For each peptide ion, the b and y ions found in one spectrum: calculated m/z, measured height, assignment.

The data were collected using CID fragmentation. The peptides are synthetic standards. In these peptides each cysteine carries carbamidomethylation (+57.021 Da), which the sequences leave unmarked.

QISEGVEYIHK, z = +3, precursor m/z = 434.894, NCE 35
[280.663,7] <y4++>;
[284.172,3] <y2>;
[345.184,3] <y5++>;
[423.229,66] <y7++>;
[487.751,10] <y8++>;
[531.267,100] <y9++>;
[560.319,10] <y4>;
[578.785,3] <b10++>;
[689.362,10] <y5>

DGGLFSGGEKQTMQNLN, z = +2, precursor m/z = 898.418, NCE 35
[343.161,4] <b4>;
[360.188,1] <y3>;
[488.246,4] <y4>;
[488.748,2] <y8++>;
[490.230,3] <b5>;
[577.262,2] <b6>;
[619.287,2] <y5>;
[634.283,1] <b7>;
[653.806,1] <y12++>;
[654.798,1] <b13++>;
[691.305,1] <b8>;
[718.827,11] <b14++>;
[720.334,4] <y6>;
[727.341,3] <y13++>;
[775.849,26] <b15++>;
[783.883,2] <y14++>;
[812.393,2] <y15++>;
[820.347,6] <b9>;
[832.391,100] <b16++>;
[840.904,4] <y16++>;
[848.393,4] <y7>;
[948.442,5] <b10>;
[976.488,3] <y8>;
[1076.501,7] <b11>;
[1105.531,2] <y9>;
[1162.552,2] <y10>;
[1177.548,9] <b12>;
[1219.574,3] <y11>;
[1306.606,4] <y12>;
[1308.589,16] <b13>;
[1436.647,10] <b14>;
[1453.674,1] <y13>

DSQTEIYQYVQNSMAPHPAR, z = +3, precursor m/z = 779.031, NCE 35
[289.164,1] <y5++>;
[324.682,5] <y6++>;
[331.125,2] <b3>;
[343.209,4] <y3>;
[432.173,6] <b4>;
[433.719,1] <y8++>;
[480.268,1] <y4>;
[490.740,2] <y9++>;
[554.769,4] <y10++>;
[561.215,7] <b5>;
[577.320,7] <y5>;
[604.304,7] <y11++>;
[648.358,4] <y6>;
[674.299,10] <b6>;
[685.835,14] <y12++>;
[749.865,20] <y13++>;
[831.396,96] <y14++>;
[837.362,3] <b7>;
[866.430,2] <y8>;
[887.938,95] <y15++>;
[952.460,64] <y16++>;
[965.421,3] <b8>;
[980.473,2] <y9>;
[996.941,1] <b17++>;
[1002.983,100] <y17++>;
[1045.468,1] <b18++>;
[1067.013,14] <y18++>;
[1080.986,1] <b19++>;
[1108.532,1] <y10>;
[1110.529,1] <y19++>;
[1128.484,1] <b9>

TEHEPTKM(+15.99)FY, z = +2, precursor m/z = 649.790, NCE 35
[231.098,2] <b2>;
[329.150,16] <y2>;
[368.156,18] <b3>;
[412.201,6] <b7++>;
[476.185,12] <y3>;
[485.719,13] <b8++>;
[497.199,51] <b4>;
[534.745,100] <y8++>;
[559.253,60] <b9++>;
[594.252,3] <b5>;
[599.266,3] <y9++>;
[604.280,6] <y4>;
[695.299,6] <b6>;
[705.328,2] <y5>;
[802.380,71] <y6>;
[823.394,21] <b7>;
[931.423,10] <y7>;
[970.430,8] <b8>;
[1068.482,4] <y8>;
[1117.498,2] <b9>

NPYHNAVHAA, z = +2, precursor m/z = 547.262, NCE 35
[212.103,4] <b2>;
[298.151,14] <y3>;
[349.156,12] <b6++>;
[375.166,9] <b3>;
[397.219,7] <y4>;
[441.714,33] <y8++>;
[467.220,60] <b8++>;
[468.257,33] <y5>;
[490.241,42] <y9++>;
[502.738,100] <b9++>;
[512.225,18] <b4>;
[582.299,16] <y6>;
[719.358,28] <y7>;
[796.374,28] <b7>;
[882.422,4] <y8>;
[933.433,4] <b8>;
[979.474,2] <y9>

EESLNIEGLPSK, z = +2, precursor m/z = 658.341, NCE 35
[234.145,4] <y2>;
[259.092,4] <b2>;
[331.198,100] <y3>;
[346.124,1] <b3>;
[444.282,10] <y4>;
[459.209,1] <b4>;
[485.782,2] <y9++>;
[501.303,38] <y5>;
[529.298,7] <y10++>;
[573.251,4] <b5>;
[630.346,66] <y6>;
[686.336,7] <b6>;
[743.430,27] <y7>;
[815.378,5] <b7>;
[857.473,40] <y8>;
[872.400,2] <b8>;
[970.557,5] <y9>;
[985.484,27] <b9>;
[1057.589,18] <y10>;
[1169.568,2] <b11>

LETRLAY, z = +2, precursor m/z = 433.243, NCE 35
[182.081,43] <y1>;
[243.134,39] <b2>;
[253.118,7] <y2>;
[342.706,13] <b6++>;
[344.182,3] <b3>;
[366.202,1] <y3>;
[500.283,4] <b4>;
[522.303,6] <y4>;
[613.367,10] <b5>;
[623.351,100] <y5>;
[684.404,70] <b6>;
[752.394,9] <y6>